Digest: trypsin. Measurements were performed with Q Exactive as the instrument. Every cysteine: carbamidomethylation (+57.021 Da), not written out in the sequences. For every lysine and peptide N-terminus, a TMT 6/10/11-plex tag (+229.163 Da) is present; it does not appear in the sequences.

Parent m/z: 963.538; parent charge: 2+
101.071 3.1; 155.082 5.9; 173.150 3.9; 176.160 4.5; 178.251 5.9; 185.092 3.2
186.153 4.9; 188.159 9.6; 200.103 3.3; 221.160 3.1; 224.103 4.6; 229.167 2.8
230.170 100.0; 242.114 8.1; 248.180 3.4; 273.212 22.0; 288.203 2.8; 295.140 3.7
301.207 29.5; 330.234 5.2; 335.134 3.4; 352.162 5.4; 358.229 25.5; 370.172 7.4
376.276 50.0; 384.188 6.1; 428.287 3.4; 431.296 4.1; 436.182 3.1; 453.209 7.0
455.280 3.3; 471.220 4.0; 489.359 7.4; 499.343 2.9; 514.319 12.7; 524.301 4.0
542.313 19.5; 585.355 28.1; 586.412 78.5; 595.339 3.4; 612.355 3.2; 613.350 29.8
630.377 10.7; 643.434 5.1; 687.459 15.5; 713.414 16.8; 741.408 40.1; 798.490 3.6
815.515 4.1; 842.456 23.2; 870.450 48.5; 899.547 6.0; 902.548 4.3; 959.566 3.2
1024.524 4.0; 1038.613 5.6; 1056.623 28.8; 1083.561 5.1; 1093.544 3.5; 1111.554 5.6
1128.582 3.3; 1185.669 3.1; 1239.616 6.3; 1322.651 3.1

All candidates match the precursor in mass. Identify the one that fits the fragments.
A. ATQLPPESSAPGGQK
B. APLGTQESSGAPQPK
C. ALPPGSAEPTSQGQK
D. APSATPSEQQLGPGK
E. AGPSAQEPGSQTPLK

Answer: E

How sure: 0.99
Fragment annotation:
imm(Q) 101.07
GP internal 155.08
PS internal 185.09
AQ internal 200.10
GPS-H2O internal 224.10
whole tag 230.17
GPS internal 242.11
a(1) 273.21
b(1) 301.21
a(2) 330.23
b(2) 358.23
PGSQ internal 370.17
y(1) 376.28
PSAQ internal 384.19
b(3) 455.28
PGSQT internal 471.22
y(2) 489.36
a(4) 514.32
b(4)-H2O 524.30
b(4) 542.31
a(5) 585.36
y(3) 586.41
b(5)-H2O 595.34
b(5) 613.35
y(4) 687.46
a(6) 713.41
b(6) 741.41
y(5)-NH3 798.49
y(5) 815.52
a(7) 842.46
b(7) 870.45
y(6) 902.55
y(7) 959.57
b(9) 1024.52
y(8)-H2O 1038.61
y(8) 1056.62
a(10) 1083.56
b(10)-H2O 1093.54
b(10) 1111.55
y(9) 1185.67
b(11) 1239.62
b(12)-H2O 1322.65